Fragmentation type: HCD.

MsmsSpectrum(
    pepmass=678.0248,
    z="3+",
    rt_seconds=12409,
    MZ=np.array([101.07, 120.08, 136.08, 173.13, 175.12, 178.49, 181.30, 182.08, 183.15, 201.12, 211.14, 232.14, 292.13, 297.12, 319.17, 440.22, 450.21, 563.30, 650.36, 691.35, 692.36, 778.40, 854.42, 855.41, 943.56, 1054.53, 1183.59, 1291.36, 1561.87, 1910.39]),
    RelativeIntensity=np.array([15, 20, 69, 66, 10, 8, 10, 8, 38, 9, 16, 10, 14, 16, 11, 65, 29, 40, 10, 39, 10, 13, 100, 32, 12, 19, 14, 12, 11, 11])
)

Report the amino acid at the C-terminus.
Arginine (R)

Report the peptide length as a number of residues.
It contains 18 residues.

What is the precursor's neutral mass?
The expression (m/z − 1.00728) × 3 evaluates to 2031.053 Da.

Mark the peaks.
[(175.12, "y1 +R"), (232.14, "y2 +G"), (319.17, "y3 +S"), (450.21, "y4 +M"), (563.30, "y5 +L"), (691.35, "y6 +Q"), (854.42, "y7 +Y"), (1054.53, "y9 +TV"), (201.12, "b2 +SL"), (173.13, "a2"), (183.15, "internal LP-CO"), (211.14, "internal LP"), (292.13, "internal YQ"), (440.22, "internal PIND"), (101.07, "imm. Q"), (136.08, "imm. Y")]

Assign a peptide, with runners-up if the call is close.
SLPINDPLQTVYQLMSGR
Posterior probability: 0.99

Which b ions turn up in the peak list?
b2.